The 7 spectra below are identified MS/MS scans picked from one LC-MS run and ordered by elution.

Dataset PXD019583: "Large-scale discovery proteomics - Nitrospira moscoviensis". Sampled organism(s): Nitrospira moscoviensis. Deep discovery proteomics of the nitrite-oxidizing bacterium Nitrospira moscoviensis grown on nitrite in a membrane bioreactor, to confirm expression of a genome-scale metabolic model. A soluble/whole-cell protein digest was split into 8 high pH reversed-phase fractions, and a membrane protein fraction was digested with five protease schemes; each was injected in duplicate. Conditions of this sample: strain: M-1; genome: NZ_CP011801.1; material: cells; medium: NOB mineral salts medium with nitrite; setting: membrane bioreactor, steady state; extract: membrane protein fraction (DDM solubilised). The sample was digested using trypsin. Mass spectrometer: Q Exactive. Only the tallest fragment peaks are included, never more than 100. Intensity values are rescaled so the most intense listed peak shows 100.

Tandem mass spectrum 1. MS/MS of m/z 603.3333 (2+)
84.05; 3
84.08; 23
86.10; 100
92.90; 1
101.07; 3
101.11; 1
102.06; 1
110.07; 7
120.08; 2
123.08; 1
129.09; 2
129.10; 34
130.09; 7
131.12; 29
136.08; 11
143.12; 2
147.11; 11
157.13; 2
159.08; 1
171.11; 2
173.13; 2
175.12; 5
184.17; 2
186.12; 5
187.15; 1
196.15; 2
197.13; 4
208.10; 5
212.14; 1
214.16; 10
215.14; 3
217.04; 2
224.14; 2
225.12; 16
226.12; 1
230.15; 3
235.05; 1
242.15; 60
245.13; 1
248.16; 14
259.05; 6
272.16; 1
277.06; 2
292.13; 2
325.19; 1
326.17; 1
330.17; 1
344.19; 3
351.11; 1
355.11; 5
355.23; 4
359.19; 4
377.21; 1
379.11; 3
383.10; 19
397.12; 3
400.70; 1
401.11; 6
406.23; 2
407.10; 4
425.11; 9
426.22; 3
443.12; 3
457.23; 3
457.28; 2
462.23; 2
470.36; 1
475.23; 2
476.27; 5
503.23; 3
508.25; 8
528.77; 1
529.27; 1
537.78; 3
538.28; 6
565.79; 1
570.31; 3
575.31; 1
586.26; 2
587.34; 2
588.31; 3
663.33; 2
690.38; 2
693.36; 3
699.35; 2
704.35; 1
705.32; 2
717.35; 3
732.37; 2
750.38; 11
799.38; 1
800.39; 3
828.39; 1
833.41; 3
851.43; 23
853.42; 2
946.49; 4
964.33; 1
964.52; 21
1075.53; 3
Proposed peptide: IQLTGGKMETK
Confidence: very strong, 99%
Other contenders: none
Marked peaks:
Imm-E-H2O 84.05
Imm-K-NH3 84.08
Imm-L/I 86.10
Imm-Q 101.07
Imm-K 101.11
Imm-E 102.06
y1-H2O 129.10
y1-NH3 130.09
y1 147.11
internal TG 159.08
internal GK 186.12
internal LT-CO 187.15
internal LT-H2O 197.13
a2 214.16
internal LT 215.14
b2-H2O 224.14
b2-NH3 225.12
y2-H2O 230.15
b2 242.15
y2 248.16
internal LTG 272.16
internal TGGK 344.19
b3 355.23
y3-H2O 359.19
y3 377.21
b8-H2O++ 406.23
y8++ 426.22
y4 508.25
y10-H2O++ 537.78
y10-NH3++ 538.28
y6 693.36
y7-H2O 732.37
y7 750.38
y8-H2O 833.41
y8 851.43
y9 964.52

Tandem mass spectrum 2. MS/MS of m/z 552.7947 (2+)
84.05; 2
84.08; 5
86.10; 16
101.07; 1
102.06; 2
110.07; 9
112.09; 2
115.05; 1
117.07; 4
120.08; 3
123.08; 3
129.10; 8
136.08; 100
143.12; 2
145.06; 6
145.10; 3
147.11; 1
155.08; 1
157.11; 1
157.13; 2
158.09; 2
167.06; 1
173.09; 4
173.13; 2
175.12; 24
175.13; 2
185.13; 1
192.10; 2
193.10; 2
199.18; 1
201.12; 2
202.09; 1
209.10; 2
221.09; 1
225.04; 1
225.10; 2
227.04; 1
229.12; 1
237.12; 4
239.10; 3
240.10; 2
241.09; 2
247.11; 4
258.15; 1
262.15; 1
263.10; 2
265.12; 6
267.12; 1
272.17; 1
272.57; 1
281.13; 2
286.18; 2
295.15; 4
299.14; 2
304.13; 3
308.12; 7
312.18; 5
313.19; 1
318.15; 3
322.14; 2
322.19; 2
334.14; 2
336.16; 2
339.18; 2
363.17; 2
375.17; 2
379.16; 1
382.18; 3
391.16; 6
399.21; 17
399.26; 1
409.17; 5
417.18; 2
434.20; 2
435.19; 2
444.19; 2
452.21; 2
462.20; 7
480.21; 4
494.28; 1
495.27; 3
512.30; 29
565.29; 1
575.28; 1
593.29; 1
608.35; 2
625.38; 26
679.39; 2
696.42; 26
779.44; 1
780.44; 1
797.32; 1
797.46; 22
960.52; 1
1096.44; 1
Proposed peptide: SGYTAIISHR
Confidence: very strong, 99%
Other contenders: none
Marked peaks:
Imm-L/I 86.10
Imm-H 110.07
Imm-R-NH3 112.09
a2 117.07
Imm-Y 136.08
b2 145.06
internal TA-CO 145.10
internal TA-H2O 155.08
y1-H2O 157.11
internal AI-CO 157.13
y1-NH3 158.09
internal TA 173.09
internal IS-CO 173.13
y1 175.12
internal AI 185.13
internal GY-CO 193.10
internal IS 201.12
internal GY 221.09
internal SH 225.10
internal YT-CO 237.12
internal YT-H2O 247.11
internal YT 265.12
internal TAI 286.18
y2-NH3 295.15
internal GYT-H2O 304.13
b3 308.12
y2 312.18
y5++ 313.19
internal YTA-H2O 318.15
internal GYT 322.14
internal YTA 336.16
y3-NH3 382.18
b4-H2O 391.16
y3 399.21
b4 409.17
a5 452.21
b5-H2O 462.20
b5 480.21
y4-H2O 494.28
y4-NH3 495.27
y4 512.30
b6-H2O 575.28
b6 593.29
y5-NH3 608.35
y5 625.38
y6-NH3 679.39
y6 696.42
y7-NH3 780.44
y7 797.46
y8 960.52

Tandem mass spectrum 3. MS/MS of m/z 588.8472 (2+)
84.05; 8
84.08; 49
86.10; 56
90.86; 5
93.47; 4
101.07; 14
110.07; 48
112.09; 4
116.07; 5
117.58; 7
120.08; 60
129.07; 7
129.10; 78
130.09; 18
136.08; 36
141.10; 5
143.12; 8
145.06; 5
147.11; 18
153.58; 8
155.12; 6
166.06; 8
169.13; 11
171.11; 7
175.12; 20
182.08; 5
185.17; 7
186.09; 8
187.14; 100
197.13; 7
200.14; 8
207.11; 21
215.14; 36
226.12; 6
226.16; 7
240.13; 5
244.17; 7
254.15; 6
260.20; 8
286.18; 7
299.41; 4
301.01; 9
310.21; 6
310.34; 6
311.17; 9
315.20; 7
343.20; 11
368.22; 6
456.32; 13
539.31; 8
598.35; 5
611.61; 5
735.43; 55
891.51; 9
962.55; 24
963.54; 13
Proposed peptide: TIAGVPVHVQR
Confidence: very strong, 99%
Other contenders: none
Marked peaks:
Imm-Q-NH3 84.05
Imm-L/I 86.10
Imm-Q 101.07
Imm-H 110.07
Imm-R-NH3 112.09
internal AG 129.07
y1 175.12
a2 187.14
b2-H2O 197.13
b2 215.14
internal GVP 254.15
b3 286.18
y5-NH3++ 311.17
a4 315.20
b4 343.20
y6++ 368.22
y4 539.31
y6 735.43
y8 891.51
y9 962.55

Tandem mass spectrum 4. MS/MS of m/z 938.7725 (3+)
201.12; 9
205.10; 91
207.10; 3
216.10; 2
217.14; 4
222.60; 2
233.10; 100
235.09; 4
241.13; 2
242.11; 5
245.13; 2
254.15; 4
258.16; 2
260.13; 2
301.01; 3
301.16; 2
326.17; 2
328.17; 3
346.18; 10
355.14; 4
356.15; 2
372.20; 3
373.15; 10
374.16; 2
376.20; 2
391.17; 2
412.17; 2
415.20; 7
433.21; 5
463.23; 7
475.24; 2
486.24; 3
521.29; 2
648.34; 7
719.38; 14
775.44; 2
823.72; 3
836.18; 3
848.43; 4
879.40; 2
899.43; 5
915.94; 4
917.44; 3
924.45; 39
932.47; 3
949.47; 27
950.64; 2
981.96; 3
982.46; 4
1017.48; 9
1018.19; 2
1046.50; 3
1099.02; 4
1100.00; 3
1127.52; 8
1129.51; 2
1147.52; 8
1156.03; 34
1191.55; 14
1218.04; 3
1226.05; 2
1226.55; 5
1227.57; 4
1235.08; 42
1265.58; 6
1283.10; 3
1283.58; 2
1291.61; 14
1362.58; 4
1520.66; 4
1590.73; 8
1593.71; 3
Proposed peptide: TMISAGGYADTRPVESNDTEAGKSSNR
Confidence: very strong, 99%
Other contenders: none
Marked peaks:
internal IS 201.12
a2 205.10
internal SAG 216.10
internal MI-CO 217.14
b2 233.10
internal MI 245.13
internal TR 258.16
internal PVE 326.17
b3-H2O 328.17
b3 346.18
y3 376.20
b4-H2O 415.20
b4 433.21
y4 463.23
y9++ 475.24
b5-H2O 486.24
y6 648.34
y7 719.38
y24+++ 823.72
y8 848.43
y17-NH3++ 915.94
y17++ 924.45
y9 949.47
y18++ 981.96
y18++ isotope 982.46
y19++ 1017.48
y20++ 1099.02
y21++ 1127.52
y22-NH3++ 1147.52
y22++ 1156.03
y23++ 1191.55
y24-H2O++ 1226.05
y24-NH3++ 1226.55
y24++ 1235.08
y12 1265.58
y25-NH3++ 1283.10
y25++ 1291.61
y15 1590.73

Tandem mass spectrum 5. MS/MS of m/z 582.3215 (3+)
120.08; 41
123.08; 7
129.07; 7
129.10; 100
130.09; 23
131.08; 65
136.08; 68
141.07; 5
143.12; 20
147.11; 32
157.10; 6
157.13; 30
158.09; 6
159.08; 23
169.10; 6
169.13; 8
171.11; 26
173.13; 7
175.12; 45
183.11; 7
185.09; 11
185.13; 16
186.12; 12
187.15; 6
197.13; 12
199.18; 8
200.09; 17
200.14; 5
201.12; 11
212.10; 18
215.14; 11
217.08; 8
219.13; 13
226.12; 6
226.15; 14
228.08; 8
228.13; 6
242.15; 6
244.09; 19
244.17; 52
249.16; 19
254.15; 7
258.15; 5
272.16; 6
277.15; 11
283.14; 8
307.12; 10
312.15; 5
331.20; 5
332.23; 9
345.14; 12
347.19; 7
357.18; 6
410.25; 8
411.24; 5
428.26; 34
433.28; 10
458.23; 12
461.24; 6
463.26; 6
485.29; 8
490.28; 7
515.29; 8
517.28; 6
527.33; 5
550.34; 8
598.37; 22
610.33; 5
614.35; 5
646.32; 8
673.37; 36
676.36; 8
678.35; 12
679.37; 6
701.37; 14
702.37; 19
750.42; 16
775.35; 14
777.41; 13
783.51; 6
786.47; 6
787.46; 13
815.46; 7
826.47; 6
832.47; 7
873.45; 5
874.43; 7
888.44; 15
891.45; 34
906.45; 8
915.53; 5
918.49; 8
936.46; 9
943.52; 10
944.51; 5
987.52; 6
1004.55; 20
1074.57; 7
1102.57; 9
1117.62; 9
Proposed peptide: LGLTDQLINTNETGKK
Confidence: very strong, 98%
Other contenders: none
Marked peaks:
y1-H2O 129.10
y1-NH3 130.09
a2 143.12
y1 147.11
b2 171.11
y3 332.23
y4 433.28
b6-H2O 610.33
y6 676.36
y7 777.41
y8-H2O 873.45
y8-NH3 874.43
y8 891.45
y9-NH3 987.52
y9 1004.55
y10 1117.62

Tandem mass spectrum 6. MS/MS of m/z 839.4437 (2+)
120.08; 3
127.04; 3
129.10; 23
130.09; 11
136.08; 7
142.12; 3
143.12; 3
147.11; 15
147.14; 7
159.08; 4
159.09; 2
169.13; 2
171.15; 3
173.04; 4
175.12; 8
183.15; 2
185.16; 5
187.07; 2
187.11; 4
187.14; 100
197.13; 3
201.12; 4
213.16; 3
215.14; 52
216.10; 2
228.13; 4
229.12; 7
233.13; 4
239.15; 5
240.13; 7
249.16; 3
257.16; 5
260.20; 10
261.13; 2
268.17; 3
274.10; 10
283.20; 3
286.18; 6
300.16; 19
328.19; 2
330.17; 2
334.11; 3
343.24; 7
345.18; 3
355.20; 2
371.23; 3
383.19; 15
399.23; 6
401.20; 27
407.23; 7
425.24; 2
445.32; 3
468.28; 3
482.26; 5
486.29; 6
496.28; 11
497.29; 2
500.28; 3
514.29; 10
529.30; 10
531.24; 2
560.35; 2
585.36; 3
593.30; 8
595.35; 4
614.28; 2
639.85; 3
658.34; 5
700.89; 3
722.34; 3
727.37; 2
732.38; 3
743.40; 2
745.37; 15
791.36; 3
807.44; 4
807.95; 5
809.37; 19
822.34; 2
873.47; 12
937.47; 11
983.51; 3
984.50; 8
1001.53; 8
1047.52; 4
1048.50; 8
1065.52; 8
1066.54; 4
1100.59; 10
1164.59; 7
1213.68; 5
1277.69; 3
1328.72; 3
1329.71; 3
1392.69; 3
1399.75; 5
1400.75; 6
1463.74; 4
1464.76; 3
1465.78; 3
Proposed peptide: TIADLVQKSEGEM[Oxidation]LK
Confidence: very strong, 99%
Other contenders: none
Marked peaks:
y1-H2O 129.10
y1-NH3 130.09
y1 147.11
internal AD-CO 159.08
internal LV-CO 185.16
internal AD 187.07
a2 187.14
b2-H2O 197.13
internal DL-CO 201.12
internal LV 213.16
b2 215.14
internal VQ 228.13
internal DL 229.12
internal M[Oxidation]L-CO 233.13
internal QK 257.16
y2 260.20
internal M[Oxidation]L 261.13
b3-H2O 268.17
internal SEG 274.10
b3 286.18
internal IAD 300.16
internal DLV 328.19
internal GEM[Oxidation] 334.11
y3-CH4SO 343.24
internal KSE 345.18
b4-H2O 383.19
internal ADLV 399.23
b4 401.20
y3 407.23
a5 486.29
b5-H2O 496.28
b5 514.29
y5-CH4SO 529.30
y5 593.30
b6-H2O 595.35
y6-CH4SO 658.34
y6 722.34
y13++ 732.38
y7-CH4SO 745.37
y7-H2O 791.36
parent-CH4SO++ 807.44
parent-CH4SO++ isotope 807.95
y7 809.37
y8-CH4SO 873.47
y8 937.47
y9-CH4SO 1001.53
y9-H2O 1047.52
y9-NH3 1048.50
y9 1065.52
y10-CH4SO 1100.59
y10 1164.59
y11-CH4SO 1213.68
y11 1277.69
y12 1392.69
y13-CH4SO 1399.75
y13-CH4SO isotope 1400.75
y13 1463.74

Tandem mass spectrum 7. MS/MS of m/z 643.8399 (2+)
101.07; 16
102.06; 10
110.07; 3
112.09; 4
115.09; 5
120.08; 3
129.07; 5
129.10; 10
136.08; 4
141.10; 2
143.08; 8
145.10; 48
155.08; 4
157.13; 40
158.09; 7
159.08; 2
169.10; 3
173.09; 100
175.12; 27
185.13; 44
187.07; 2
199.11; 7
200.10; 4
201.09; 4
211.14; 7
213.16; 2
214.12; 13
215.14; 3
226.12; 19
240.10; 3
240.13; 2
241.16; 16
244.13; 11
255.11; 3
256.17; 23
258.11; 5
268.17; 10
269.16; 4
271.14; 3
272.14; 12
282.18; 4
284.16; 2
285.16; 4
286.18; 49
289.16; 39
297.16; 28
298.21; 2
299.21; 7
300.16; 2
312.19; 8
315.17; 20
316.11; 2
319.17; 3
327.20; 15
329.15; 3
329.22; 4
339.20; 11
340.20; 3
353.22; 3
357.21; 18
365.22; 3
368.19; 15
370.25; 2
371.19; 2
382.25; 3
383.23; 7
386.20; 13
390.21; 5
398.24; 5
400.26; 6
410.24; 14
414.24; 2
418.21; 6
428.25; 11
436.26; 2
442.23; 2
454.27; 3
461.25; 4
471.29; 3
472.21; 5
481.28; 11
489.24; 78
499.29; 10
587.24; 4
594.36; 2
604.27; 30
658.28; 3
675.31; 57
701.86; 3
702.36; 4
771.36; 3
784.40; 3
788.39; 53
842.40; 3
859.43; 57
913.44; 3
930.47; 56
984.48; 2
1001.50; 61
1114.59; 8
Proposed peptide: TAIAAALADAENR
Confidence: very strong, 99%
Other contenders: none
Marked peaks:
Imm-E 102.06
Imm-R-NH3 112.09
internal AA-CO 115.09
internal AA 143.08
a2 145.10
b2-H2O 155.08
internal AI-CO 157.13
y1-NH3 158.09
internal AD-CO 159.08
b2 173.09
y1 175.12
internal AI 185.13
internal AD 187.07
internal AE 201.09
internal AAA 214.12
internal AIA 256.17
internal ADA 258.11
b3-H2O 268.17
y2-NH3 272.14
b3 286.18
y2 289.16
internal LAD 300.16
internal DAE 316.11
internal AIAA 327.20
a4 329.22
b4-H2O 339.20
b4 357.21
internal ALAD 371.19
a5 400.26
b5-H2O 410.24
y3 418.21
b5 428.25
a6 471.29
y4-NH3 472.21
b6-H2O 481.28
y4 489.24
b6 499.29
y5-NH3 587.24
b7-H2O 594.36
y5 604.27
y6-NH3 658.28
y6 675.31
y7-NH3 771.36
y7 788.39
y8-NH3 842.40
y8 859.43
y9-NH3 913.44
y9 930.47
y10-NH3 984.48
y10 1001.50
y11 1114.59